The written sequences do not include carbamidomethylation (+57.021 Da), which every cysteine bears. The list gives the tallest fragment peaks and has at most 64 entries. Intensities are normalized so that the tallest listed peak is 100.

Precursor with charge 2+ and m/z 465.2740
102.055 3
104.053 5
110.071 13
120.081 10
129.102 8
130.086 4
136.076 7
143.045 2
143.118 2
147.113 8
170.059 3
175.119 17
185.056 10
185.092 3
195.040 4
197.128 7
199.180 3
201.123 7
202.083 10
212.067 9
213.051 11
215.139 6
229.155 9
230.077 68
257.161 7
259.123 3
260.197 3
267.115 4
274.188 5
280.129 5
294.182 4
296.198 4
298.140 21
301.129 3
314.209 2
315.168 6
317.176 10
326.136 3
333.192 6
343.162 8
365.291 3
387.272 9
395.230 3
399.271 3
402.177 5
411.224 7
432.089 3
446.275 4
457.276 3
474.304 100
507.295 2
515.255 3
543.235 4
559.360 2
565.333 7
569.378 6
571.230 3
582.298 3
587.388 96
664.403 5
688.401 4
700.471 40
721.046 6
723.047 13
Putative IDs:
  DNLLSLVR (0.99)
Modified residues: none
Formula: C40H72N12O13
Theoretical neutral mass: 928.5342 Da
Precursor mass error: -0.8 ppm
Explained intensity: 62%
Bond coverage: 6 of 7
Protein: (S)-3-amino-2-methylpropionate transaminase (g.22801, A0A1B6GQH7)
Measured neutral mass: 928.533 Da
Residues whose order the peaks leave open: D1-N2
Interpreted peaks:
175.119	y(1)
201.123	LS internal
202.083	a(2)
212.067	b(2)-H2O
213.051	b(2)-NH3
230.077	b(2)
257.161	y(2)-NH3
274.188	y(2)
296.198	LLS-H2O internal
314.209	LLS internal
315.168	a(3)
326.136	b(3)-NH3
343.162	b(3)
387.272	y(3)
457.276	y(4)-NH3
474.304	y(4)
569.378	y(5)-H2O
587.388	y(5)
700.471	y(6)

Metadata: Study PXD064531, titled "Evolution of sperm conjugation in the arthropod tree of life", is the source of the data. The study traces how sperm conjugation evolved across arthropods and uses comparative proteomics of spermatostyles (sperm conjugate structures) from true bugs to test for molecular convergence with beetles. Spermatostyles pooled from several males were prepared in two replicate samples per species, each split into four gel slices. Recorded for this sample: organism: Cuerna striata; material: spermatostyles (pooled from several males); extract: SDS-PAGE gel slice, in-gel tryptic digest; fraction: gel slice 3. Digestion enzyme: trypsin. Instrument for these spectra: Orbitrap Fusion Lumos.